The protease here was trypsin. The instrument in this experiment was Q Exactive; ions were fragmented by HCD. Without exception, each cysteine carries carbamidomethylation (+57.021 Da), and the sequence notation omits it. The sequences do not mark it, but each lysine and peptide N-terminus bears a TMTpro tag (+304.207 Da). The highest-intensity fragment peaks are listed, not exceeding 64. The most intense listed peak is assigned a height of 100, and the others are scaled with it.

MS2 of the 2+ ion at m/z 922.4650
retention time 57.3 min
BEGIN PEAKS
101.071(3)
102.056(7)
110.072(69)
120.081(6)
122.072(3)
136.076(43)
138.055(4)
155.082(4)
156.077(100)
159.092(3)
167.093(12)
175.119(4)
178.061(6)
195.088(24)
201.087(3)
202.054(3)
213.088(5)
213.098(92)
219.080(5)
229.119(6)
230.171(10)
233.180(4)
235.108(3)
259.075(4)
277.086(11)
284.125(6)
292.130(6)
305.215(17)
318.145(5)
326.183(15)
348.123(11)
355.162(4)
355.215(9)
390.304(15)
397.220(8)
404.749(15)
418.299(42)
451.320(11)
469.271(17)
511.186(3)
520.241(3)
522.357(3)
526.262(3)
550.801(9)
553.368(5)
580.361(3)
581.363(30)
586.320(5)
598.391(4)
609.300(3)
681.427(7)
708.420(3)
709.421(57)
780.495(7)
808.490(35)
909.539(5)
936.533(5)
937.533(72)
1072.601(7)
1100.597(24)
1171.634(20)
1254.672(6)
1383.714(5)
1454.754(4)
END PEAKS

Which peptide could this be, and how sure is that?
* LYQVEYAM(+15.99)EAIGH 0.99

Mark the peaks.
101.071 [immonium Q]; 102.056 [immonium E]; 110.072 [immonium H]; 136.076 [immonium Y]; 156.077 [y1]; 195.088 [y2-H2O]; 201.087 [EA internal]; 213.098 [y2]; 219.080 [AM(+15.99) internal]; 229.119 [VE internal]; 235.108 [YA internal]; 259.075 [M(+15.99)E-H2O internal]; 277.086 [M(+15.99)E internal]; 292.130 [YQ internal]; 305.215 [whole tag]; 326.183 [y3]; 348.123 [AM(+15.99)E internal]; 390.304 [a1]; 397.220 [y4]; 418.299 [b1]; 511.186 [EYAM(+15.99) internal]; 520.241 [YQVE internal]; 526.262 [y5]; 553.368 [a2]; 581.363 [b2]; 609.300 [y6-CH4SO]; 681.427 [a3]; 709.421 [b3]; 780.495 [a4]; 808.490 [b4]; 909.539 [a5]; 937.533 [b5]; 1072.601 [a6]; 1100.597 [b6]; 1171.634 [b7]; 1254.672 [b8-CH4SO]; 1383.714 [b9-CH4SO]; 1454.754 [b10-CH4SO]

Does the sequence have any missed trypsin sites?
Zero.

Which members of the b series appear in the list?
b1, b2, b3, b4, b5, b6 and b7.

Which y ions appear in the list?
y1, y2, y3, y4 and y5.